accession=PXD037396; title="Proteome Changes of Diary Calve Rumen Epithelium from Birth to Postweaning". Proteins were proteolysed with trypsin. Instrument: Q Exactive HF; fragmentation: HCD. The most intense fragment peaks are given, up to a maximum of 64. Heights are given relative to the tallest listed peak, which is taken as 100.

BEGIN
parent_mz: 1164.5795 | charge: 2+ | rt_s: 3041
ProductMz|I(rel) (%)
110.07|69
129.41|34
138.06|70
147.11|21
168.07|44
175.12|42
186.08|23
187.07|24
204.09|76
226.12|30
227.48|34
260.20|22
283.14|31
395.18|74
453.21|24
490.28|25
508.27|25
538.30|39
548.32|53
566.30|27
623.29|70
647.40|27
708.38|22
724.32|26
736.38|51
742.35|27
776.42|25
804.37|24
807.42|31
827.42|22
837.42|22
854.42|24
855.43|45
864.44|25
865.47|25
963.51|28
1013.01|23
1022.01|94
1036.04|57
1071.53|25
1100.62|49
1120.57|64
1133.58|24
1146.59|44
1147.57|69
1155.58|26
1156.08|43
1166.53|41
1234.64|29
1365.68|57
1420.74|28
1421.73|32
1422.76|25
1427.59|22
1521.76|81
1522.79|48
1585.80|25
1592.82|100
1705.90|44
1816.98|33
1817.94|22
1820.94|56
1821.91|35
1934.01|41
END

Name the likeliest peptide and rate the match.
WAHLDIAGVMTNKDEVPYLR
Assignment confidence: probable
Other contenders: none

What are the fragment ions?
175.12 = y1, 548.32 = y4, 647.40 = y5, 776.42 = y6, 1133.58 = y9, 1234.64 = y10, 1365.68 = y11, 1521.76 = y13, 1592.82 = y14, 1705.90 = y15, 1820.94 = y16, 1934.01 = y17, 1036.04 = y18++, 1071.53 = y19++, 395.18 = b3, 508.27 = b4, 623.29 = b5, 736.38 = b6, 807.42 = b7, 864.44 = b8, 963.51 = b9, 708.38 = a6, 1155.58 = precursor-H2O++, 1156.08 = precursor-NH3++, 110.07 = imm(H)

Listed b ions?
b3, b4, b5, b6, b7, b8 and b9.